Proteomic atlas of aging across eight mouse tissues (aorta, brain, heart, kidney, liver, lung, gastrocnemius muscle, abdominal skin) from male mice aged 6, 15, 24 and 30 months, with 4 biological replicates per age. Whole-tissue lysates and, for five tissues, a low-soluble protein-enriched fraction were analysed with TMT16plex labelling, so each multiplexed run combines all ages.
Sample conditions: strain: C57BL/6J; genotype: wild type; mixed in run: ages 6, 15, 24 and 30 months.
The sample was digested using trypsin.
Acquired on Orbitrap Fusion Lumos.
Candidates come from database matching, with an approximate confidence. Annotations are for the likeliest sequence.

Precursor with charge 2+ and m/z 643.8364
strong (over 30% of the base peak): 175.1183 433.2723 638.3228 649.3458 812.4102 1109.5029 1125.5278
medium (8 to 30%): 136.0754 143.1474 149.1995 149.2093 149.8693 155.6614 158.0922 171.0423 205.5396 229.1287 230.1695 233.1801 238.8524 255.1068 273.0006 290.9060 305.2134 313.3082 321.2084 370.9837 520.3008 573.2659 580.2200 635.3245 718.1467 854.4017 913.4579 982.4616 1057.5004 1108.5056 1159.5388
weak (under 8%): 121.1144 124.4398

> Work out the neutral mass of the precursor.
Applying (m/z − 1.00728) × 2 yields 1285.658 Da.

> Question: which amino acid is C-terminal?
Arginine, written R.

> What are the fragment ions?
136.0754 is imm(Y), 158.0922 is y1-17, 175.1183 is y1, 229.1287 is y2-17, 305.2134 is cleaved tag, 433.2723 is b1, 520.3008 is b2, 635.3245 is prec-17^2, 638.3228 is y5, 649.3458 is b3, 812.4102 is b4, 854.4017 is y7, 913.4579 is b5

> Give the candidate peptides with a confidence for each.
* [+304.2071]-QSEYTQAR	0.98

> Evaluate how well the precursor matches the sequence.
The mass error is -0.4 ppm, as the calculated m/z is 643.8366.

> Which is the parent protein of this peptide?
Isoform 2 of Sarcalumenin (Srl, Q7TQ48-1), residues 329 to 336.

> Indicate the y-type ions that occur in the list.
y1, y5 and y7.

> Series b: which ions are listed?
b1, b2, b3, b4 and b5.